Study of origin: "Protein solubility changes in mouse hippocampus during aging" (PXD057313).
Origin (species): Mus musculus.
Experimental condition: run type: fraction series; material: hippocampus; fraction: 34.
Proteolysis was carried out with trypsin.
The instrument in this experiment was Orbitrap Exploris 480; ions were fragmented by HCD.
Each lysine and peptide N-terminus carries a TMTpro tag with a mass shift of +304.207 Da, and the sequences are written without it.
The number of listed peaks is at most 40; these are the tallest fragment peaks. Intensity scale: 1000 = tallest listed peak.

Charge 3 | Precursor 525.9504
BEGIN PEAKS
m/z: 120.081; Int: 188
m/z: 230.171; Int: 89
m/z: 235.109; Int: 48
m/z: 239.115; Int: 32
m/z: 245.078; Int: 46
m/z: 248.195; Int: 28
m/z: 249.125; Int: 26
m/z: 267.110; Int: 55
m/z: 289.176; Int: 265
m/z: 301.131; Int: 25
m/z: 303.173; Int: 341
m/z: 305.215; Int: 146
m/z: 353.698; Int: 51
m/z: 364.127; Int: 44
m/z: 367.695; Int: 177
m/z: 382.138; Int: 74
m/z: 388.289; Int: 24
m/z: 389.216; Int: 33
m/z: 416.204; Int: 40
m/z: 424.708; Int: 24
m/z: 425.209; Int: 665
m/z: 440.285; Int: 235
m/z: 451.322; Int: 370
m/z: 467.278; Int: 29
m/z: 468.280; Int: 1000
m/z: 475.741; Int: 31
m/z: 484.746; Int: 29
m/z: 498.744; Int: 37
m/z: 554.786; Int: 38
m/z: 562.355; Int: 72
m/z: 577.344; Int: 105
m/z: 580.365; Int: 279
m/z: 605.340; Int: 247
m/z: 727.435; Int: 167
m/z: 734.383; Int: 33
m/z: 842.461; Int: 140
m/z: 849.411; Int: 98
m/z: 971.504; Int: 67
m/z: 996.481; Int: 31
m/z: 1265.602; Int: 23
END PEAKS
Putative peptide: YHEDFEK
Certainty: high
PTMs: only the fixed ones; Theoretical neutral mass: 1574.8226 Da; Precursor mass error: +4.3 ppm; Intensity explained: 87%; Bonds covered: 6 of 6; Precursor neutral mass: 1574.829 Da
Fragment ions: [(120.081, "immonium F"), (239.115, "internal HE-CO"), (245.078, "internal ED"), (267.110, "internal HE"), (303.173, "b2(2+)"), (305.215, "whole tag"), (364.127, "internal HED-H2O"), (367.695, "b3(2+)"), (382.138, "internal HED"), (416.204, "b4-H2O(2+)"), (425.209, "b4(2+)"), (440.285, "a1"), (451.322, "y1"), (468.280, "b1"), (498.744, "b5(2+)"), (554.786, "y6(2+)"), (562.355, "y2-H2O"), (577.344, "a2"), (580.365, "y2"), (605.340, "b2"), (727.435, "y3"), (734.383, "b3"), (842.461, "y4"), (849.411, "b4"), (971.504, "y5"), (996.481, "b5")]